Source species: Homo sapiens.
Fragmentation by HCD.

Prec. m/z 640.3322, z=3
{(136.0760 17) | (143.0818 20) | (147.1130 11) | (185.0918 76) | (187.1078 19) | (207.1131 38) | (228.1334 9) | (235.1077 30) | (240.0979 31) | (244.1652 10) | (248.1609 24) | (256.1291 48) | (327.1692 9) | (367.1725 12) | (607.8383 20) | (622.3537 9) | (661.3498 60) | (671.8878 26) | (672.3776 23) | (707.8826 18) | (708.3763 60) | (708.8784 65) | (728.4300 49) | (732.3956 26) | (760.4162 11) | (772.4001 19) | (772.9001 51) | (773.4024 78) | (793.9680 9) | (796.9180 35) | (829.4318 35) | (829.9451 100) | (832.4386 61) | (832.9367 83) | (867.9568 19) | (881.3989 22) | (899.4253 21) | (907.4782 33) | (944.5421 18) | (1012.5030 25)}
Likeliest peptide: (ac)-AAAAEADRTLFVGNLETK
Assignment confidence: near certain
Modifications: acetylation on the N-terminus; Monoisotopic mass: 1917.9796 Da; Matched intensity: 43%; Bonds covered: 10 of 17; Source protein: RNA-binding protein 7 (RBM7, Q9Y580); Protein positions: 3-20; Organism: Homo sapiens
Ion assignments:
832.9367,y15^2+i
185.0918,b2
832.4386,y15^2
661.3498,y6
256.1291,b3
796.9180,y14^2
907.4782,y8
732.3956,y13^2
1012.5030,b10
248.1609,y2
881.3989,b9-18
899.4253,b9
867.9568,y16^2
760.4162,y7
147.1130,y1
228.1334,a3
327.1692,b4